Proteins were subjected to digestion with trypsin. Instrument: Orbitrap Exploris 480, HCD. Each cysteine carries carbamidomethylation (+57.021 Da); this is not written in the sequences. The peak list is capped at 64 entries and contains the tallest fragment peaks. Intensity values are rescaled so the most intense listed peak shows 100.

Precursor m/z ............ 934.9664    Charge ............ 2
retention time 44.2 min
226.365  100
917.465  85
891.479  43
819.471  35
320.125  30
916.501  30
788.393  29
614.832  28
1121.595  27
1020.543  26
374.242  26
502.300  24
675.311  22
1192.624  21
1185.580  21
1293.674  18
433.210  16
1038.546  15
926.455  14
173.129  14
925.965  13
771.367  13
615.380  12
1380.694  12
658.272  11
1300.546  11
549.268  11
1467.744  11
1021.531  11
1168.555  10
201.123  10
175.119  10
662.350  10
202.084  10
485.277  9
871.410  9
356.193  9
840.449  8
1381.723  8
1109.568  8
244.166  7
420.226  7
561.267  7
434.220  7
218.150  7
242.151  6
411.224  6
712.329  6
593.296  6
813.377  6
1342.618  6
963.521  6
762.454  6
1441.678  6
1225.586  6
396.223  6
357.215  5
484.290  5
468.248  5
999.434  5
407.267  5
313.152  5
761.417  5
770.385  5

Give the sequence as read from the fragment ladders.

The precursor's neutral mass is 1867.918 Da, given m/z 934.9664 and charge 2+.

y ions in order from the C-terminus, measured from water plus a proton (19.018):
y ion 420.226: +401.208 = a stretch that the mass alone does not identify
y ion 549.268: +129.042 = E
y ion 662.350: +113.082 = L/I
y ion 761.417: +99.067 = V
y ion 963.521: +202.104 = possibly T + T
y ion 1020.543: +57.022 = G
y ion 1121.595: +101.052 = T
y ion 1192.624: +71.029 = A
y ion 1293.674: +101.050 = T
y ion 1380.694: +87.020 = S
y ion 1467.744: +87.050 = S
Difference between MH+ and the last y ion: 401.18 = a stretch that the mass alone does not identify

From these steps alone: {401.18}SSTATG{202.104}VLE{401.208}. L stands for leucine or isoleucine, which have the same mass.

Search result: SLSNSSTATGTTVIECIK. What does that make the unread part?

SLSN weighs 401.191, for the gap of 401.18.
TT weighs 202.095, for the gap of 202.104.
C(+57.02)IK weighs 401.210, for the gap of 401.208.
Its calculated mass is 1867.920 Da, and the precursor gives 1867.918.

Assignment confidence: firm
Annotation: [(420.226, "y3 +CIK"), (549.268, "y4 +E"), (662.350, "y5 +I"), (761.417, "y6 +V"), (963.521, "y8 +TT"), (1020.543, "y9 +G"), (1121.595, "y10 +T"), (1192.624, "y11 +A"), (1293.674, "y12 +T"), (1380.694, "y13 +S"), (1467.744, "y14 +S"), (201.123, "b2 +SL"), (173.129, "a2"), (925.965, "precursor-H2O^2"), (926.455, "precursor-NH3^2")]